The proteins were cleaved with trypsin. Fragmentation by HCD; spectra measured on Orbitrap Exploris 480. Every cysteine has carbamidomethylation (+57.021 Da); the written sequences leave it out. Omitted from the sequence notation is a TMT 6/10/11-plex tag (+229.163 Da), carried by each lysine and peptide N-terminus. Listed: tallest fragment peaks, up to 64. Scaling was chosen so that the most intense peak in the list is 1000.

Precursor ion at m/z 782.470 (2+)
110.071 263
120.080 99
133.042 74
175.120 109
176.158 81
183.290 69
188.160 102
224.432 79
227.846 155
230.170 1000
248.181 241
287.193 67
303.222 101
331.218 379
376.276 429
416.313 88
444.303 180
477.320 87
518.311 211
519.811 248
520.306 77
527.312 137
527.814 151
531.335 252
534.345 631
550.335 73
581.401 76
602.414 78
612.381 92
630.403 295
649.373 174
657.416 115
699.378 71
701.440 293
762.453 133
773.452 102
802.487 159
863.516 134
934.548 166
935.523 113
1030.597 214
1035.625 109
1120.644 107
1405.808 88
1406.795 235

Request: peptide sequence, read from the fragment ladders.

The 2+ precursor at m/z 782.470 corresponds to a neutral mass of 1562.925 Da.

Series: y; read from: C-terminus; start: water plus a proton (19.018):
y1 376.276: +357.258 = K(+229.16)
y2 477.320: +101.044 = T
y3 534.345: +57.025 = G
y4 649.373: +115.028 = D
y5 762.453: +113.080 = L/I
y7 934.548: +172.095 = possibly A + T (order not shown)
y ion 1120.644: +186.096 = possibly W, or S + V (order not shown)
Gap between the last y ion and the whole peptide (MH+): 443.29 = possibly L/I + T, after taking off the terminal +229.16 (order not shown)

Series: b; read from: N-terminus; start: a proton (1.007):
b1 331.218: +330.211 = T with the terminal +229.16
b2 444.303: +113.085 = L/I
b3 531.335: +87.032 = S
b4 630.403: +99.068 = V
b5 701.440: +71.037 = A
b6 802.487: +101.047 = T
b8 1030.597: +228.110 = possibly D + L/I, or E + V, or M + P (order not shown)
Step from the last b ion to MH+ less water: 515.33 = a gap, left open

TISVATLDGTK is the matched peptide, and its calculated mass is 1562.929 Da. The steps do not tell L from I, so the letters chosen there are not shown by the ladders.

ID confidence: very strong, 99%
Annotation: 230.170 = cleaved tag, 303.222 = a1, 331.218 = b1, 376.276 = y1, 444.303 = b2, 477.320 = y2, 531.335 = b3, 534.345 = y3, 630.403 = b4, 649.373 = y4, 701.440 = b5, 762.453 = y5, 802.487 = b6, 934.548 = y7, 1030.597 = b8, 1120.644 = y9